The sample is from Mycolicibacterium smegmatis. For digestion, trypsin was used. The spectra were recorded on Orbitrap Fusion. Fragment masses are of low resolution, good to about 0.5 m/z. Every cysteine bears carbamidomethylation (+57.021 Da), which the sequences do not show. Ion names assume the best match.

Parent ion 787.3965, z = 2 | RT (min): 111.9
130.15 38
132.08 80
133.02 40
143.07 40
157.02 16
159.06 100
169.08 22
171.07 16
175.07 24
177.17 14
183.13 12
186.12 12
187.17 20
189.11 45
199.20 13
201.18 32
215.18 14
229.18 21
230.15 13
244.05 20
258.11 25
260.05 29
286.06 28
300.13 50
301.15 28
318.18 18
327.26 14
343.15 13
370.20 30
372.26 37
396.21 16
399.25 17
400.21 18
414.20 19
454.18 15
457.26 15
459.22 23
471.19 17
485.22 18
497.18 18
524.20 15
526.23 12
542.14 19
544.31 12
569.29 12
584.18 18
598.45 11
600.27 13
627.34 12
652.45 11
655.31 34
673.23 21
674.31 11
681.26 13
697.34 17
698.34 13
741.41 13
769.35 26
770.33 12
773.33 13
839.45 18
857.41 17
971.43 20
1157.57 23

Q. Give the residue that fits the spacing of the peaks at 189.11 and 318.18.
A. A gap of 129.07 fits glutamate (E), residue mass 129.04.

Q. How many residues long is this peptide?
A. 16 amino acid residues.

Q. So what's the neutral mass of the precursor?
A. Take the m/z, subtract 1.00728, multiply what remains by 2, and you get 1572.778 Da.

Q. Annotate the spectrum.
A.
- y1, 132.08
- Imm-W, 159.06
- y2-H2O, 171.07
- y2, 189.11
- b3, 260.05
- y3-H2O, 300.13
- y3, 318.18
- b5-H2O, 370.20
- y4-H2O, 399.25
- b6, 459.22
- b7-H2O, 542.14
- b8-H2O, 655.31
- b8, 673.23
- b8 isotope, 674.31
- b10-H2O, 839.45
- b10, 857.41
- b11, 971.43
- b12, 1157.57

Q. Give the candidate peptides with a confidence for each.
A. SGDAGATLLANWVEGL (0.99)

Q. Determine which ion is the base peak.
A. Assignment for m/z 159.06: Imm-W, i.e. the immonium ion of tryptophan.